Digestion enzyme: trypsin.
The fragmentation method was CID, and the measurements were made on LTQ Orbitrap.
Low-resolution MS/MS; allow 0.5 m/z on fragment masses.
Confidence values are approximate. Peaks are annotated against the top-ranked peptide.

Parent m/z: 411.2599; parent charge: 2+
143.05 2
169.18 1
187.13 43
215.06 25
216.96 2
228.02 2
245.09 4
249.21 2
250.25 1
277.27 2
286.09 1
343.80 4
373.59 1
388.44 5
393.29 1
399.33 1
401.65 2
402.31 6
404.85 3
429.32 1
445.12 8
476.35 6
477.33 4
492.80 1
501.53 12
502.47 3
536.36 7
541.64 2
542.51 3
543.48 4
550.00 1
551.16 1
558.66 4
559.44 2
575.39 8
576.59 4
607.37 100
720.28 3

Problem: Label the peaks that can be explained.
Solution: {"536.36": "y4", "607.37": "y5 +A", "720.28": "y6 +L", "215.06": "b2 +TL", "187.13": "a2", "402.31": "p-H2O²⁺"}

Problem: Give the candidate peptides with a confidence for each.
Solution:
  TLAYLLK (highly likely)

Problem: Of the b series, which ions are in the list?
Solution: b2.

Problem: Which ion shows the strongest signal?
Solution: The peak at m/z 607.37 belongs to y5, i.e. the last 5 residues (AYLLK), charge 1+.

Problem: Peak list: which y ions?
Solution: y4, y5 and y6.